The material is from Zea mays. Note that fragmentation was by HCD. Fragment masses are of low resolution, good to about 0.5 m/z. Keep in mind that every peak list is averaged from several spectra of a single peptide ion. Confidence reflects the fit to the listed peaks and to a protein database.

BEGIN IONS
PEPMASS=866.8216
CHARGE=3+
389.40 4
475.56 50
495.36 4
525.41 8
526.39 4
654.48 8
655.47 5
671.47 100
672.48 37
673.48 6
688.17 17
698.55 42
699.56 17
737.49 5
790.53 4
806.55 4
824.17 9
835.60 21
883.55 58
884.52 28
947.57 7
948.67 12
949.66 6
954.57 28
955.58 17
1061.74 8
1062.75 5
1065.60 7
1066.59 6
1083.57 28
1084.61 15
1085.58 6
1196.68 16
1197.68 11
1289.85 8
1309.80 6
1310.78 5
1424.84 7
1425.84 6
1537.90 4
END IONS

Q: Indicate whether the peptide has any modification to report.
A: No reportable modification.

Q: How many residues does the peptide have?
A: Number of residues: 23.

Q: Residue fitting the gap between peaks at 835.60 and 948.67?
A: The peaks are 113.07 apart, matching leucine or isoleucine (L/I) with residue mass 113.08.

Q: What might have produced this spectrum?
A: RVLDTLHLLLDLLEAPDPANLEK, 99%

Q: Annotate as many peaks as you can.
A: y3 +LEK = 389.40; y6 +PAN = 671.47; y8 +PD = 883.55; y9 +A = 954.57; y10 +E = 1083.57; y11 +L = 1196.68; y12 +L = 1309.80; y13 +D = 1424.84; y14 +L = 1537.90; b6 = 698.55; b7 +H = 835.60; b8 +L = 948.67; b9 +L = 1061.74; b11 +LD = 1289.85; y6-NH3 = 654.48; y10-H2O = 1065.60; y6 13C = 672.48; b6 13C = 699.56; y8 13C = 884.52; b8 13C = 949.66; y9 13C = 955.58; b9 13C = 1062.75; y10 13C = 1084.61; y11 13C = 1197.68; y12 13C = 1310.78; y13 13C = 1425.84

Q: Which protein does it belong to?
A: Sucrose synthase 1 (SH-1, P04712), residues 243 to 265.

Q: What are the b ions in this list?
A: b6, b7, b8, b9 and b11.